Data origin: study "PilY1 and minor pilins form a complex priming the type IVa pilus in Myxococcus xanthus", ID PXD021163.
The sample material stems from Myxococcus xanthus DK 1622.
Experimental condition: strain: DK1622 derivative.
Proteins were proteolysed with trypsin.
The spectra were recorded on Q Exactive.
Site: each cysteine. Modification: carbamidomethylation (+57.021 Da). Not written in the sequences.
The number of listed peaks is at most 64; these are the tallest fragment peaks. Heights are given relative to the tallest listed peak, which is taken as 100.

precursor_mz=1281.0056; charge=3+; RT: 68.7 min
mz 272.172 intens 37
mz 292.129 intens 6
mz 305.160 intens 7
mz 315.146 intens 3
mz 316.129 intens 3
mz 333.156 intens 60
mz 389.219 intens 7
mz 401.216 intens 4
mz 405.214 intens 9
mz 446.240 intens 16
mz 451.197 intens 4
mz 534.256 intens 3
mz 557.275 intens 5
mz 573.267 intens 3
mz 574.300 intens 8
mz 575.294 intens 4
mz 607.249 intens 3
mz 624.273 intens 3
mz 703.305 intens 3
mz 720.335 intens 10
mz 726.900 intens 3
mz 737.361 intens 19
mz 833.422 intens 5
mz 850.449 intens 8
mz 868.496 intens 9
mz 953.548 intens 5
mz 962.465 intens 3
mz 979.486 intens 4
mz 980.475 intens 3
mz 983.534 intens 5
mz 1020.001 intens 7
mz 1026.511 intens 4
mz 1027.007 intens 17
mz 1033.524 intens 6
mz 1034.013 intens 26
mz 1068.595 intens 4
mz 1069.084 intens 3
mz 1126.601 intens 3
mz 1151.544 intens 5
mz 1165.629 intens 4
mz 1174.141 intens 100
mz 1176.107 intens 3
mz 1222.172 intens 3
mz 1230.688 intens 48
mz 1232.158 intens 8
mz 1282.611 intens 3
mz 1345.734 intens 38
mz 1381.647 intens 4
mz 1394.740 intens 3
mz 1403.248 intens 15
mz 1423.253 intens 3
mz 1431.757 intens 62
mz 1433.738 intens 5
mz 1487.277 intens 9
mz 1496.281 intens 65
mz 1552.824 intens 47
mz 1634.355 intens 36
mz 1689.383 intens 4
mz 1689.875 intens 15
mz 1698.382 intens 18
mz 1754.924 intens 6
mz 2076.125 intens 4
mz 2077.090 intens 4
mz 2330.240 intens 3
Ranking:
#1 NAFIQYIEGDMVIPNAVTEGLISAANRPLVGVSEPR (90%)
Mass error: +1.8 ppm | Intensity explained: 86% | Bond coverage: 17 of 35 | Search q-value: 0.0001 | Precursor neutral mass: 3839.995 Da | Stretches of unproven order: N1-F3, M11-V12, P14-N15, A16-V17, T18-E19, G20-I22, S23-R27, P28-S33, P35-R36
Annotated peaks:
  272.17 y2
  401.22 y3
  953.55 y9
  726.90 y14++
  868.50 y17++
  983.53 y19++
  1068.60 y21++
  1174.14 y23++
  1230.69 y24++
  1345.73 y26++
  1403.25 y27++
  1431.76 y28++
  1496.28 y29++
  1552.82 y30++
  1634.36 y31++
  1698.38 y32++
  1754.92 y33++
  333.16 b3
  446.24 b4
  574.30 b5
  737.36 b6
  850.45 b7
  979.49 b8
  1151.54 b10
  1381.65 b12
  2330.24 y23-NH3
  1165.63 y23-NH3++
  1222.17 y24-NH3++
  1394.74 y27-NH3++
  1423.25 y28-NH3++
  1487.28 y29-H2O++
  1689.38 y32-H2O++
  1689.88 y32-NH3++
  315.15 b3-H2O
  316.13 b3-NH3
  557.28 b5-NH3
  720.34 b6-NH3
  833.42 b7-NH3
  962.47 b8-NH3
  305.16 a3
  292.13 QY internal
  389.22 FIQ internal
  405.21 IQY internal
  534.26 QYIE internal